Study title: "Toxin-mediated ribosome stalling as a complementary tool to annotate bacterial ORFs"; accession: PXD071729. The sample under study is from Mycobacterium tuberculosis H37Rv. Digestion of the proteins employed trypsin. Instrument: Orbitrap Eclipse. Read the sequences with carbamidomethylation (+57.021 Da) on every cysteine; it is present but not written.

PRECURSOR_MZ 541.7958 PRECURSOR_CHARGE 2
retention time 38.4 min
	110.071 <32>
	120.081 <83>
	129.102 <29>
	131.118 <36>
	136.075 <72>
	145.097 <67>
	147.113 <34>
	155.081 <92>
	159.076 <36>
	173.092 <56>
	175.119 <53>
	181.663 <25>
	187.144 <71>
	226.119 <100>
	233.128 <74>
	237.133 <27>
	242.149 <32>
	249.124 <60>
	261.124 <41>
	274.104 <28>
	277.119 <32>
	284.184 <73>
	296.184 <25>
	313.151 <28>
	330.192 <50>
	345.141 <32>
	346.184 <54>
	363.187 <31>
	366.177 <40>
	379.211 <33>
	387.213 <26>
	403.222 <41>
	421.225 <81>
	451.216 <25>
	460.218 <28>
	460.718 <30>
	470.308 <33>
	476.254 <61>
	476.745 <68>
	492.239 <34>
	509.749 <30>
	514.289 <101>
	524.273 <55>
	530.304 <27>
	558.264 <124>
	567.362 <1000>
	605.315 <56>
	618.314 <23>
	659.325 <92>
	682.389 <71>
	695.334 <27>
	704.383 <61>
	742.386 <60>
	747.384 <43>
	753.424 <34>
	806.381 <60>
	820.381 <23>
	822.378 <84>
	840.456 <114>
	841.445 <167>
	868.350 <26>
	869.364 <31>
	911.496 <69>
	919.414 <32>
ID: IQHVELTDK
Conf.: 0.99
Chemical formula: C47H79N13O16 | Monoisotopic mass: 1081.5768 Da | From protein: ESX-1 secretion-associated protein EspH (espH, O69732) | Protein positions: 85-93 | Taxon: Mycobacterium tuberculosis | Precursor neutral mass: 1081.577 Da | Order not fixed by the main ion series: I1-Q2, E5-L6, T7-D8
Marked peaks: 841.445 [y7+], 421.225 [y7++], 476.745 [y8-NH3++], 704.383 [y6+], 476.254 [y8-H2O++], 605.315 [y5+], 147.113 [y1+], 379.211 [b3+], 110.071 [imm. H], 242.149 [b2+], 363.187 [y3+], 129.102 [y1-H2O+]
Apparently also in the isolation window: ATASADPPVVR, charge 2, m/z 542.29; its peaks: 173.092 [b2+], 175.119 [y1+], 470.308 [y4+], 567.362 [y5+], 682.389 [y6+], 753.424 [y7+], 840.456 [y8+], 911.496 [y9+]